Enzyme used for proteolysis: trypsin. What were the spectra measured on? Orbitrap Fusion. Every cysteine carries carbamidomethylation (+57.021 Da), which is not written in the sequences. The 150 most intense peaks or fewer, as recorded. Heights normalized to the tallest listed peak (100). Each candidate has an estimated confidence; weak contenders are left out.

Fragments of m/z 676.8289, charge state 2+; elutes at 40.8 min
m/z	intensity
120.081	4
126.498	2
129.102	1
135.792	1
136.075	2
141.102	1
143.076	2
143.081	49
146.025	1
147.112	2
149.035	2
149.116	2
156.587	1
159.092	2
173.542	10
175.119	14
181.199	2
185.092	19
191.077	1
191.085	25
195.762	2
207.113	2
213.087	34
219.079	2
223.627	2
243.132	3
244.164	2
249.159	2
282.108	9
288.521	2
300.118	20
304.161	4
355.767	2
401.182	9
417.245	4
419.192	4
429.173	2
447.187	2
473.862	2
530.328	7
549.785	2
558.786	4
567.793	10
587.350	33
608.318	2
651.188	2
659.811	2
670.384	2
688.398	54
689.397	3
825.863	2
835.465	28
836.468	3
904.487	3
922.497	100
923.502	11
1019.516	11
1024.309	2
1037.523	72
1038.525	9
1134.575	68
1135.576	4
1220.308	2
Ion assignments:
922.50 → y8
1037.52 → y9
1134.58 → y10
688.40 → y6
213.09 → PD internal
587.35 → y5
835.47 → y7
191.09 → a2
300.12 → PDS internal
185.09 → PD-CO internal
175.12 → y1
1019.52 → y9-H2O
923.50 → y8 isotope
567.79 → y10²⁺
282.11 → PDS-H2O internal
1038.53 → y9 isotope
530.33 → y4
417.25 → y3
558.79 → y10-H2O²⁺
120.08 → immonium F
1135.58 → y10 isotope
304.16 → y2
836.47 → y7 isotope
904.49 → y8-H2O
243.13 → LE internal
689.40 → y6 isotope
219.08 → b2
447.19 → PDSF internal
670.38 → y6-H2O
Best hit: SMPDSFTGLLER, probability 99%
Molecular formula: C58H93N15O20S
Calculated mass: 1351.6442 Da
Mass error: -0.7 ppm
Explained intensity: 82%
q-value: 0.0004